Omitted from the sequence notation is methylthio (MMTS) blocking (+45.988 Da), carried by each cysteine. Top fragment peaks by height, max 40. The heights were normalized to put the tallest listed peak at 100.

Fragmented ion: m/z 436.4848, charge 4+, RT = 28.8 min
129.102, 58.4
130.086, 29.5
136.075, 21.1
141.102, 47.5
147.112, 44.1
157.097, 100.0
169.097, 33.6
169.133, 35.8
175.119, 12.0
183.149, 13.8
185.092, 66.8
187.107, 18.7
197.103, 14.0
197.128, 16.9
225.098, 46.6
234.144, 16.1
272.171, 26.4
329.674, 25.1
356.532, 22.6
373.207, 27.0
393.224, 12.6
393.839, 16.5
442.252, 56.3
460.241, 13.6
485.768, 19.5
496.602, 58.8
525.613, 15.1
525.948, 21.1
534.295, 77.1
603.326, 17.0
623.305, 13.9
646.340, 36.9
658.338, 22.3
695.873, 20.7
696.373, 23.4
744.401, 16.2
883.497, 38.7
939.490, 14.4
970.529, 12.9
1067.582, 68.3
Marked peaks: 147.112 (y1 +K) | 234.144 (y2 +S) | 883.497 (y8) | 442.252 (y8(2+)) | 970.529 (y9 +S) | 485.768 (y9(2+)) | 1067.582 (y10 +P) | 534.295 (y10(2+)) | 356.532 (y10(3+)) | 646.340 (y12(2+) +SH) | 695.873 (y13(2+) +V) | 744.401 (y14(2+) +P) | 496.602 (y14(3+)) | 525.613 (y15(3+) +S) | 169.097 (b2 +AP) | 129.102 (y1-18) | 130.086 (y1-17) | 141.102 (a2) | 157.097 (int PS-28) | 169.133 (int PV-28) | 185.092 (int PS) | 187.107 (int VS) | 197.103 (int SH-28) | 197.128 (int PV) | 225.098 (int SH) | 525.948 (y15(3+) isotope) | 696.373 (y13(2+) isotope)
Interpretation: APSPVSHPSPARPEVSK
Conf.: 99%
Competing matches: none
Modified residues: none
Monoisotopic mass: 1741.9111 Da
Share of listed intensity explained: 81%
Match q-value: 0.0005
Protein: C2 NT-type domain-containing protein (AXG93_2884s1090, A0A176WNA3)
Location: 255-271
Taxon: Marchantia polymorpha
Precursor neutral mass: 1741.910 Da
Residues the ladder does not order: A1-P2, S6-H7, P10-V15

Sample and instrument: The analysed material came from Marchantia polymorpha. Digestion: trypsin. Tandem mass spectra were obtained on Orbitrap Exploris 480 by means of HCD fragmentation.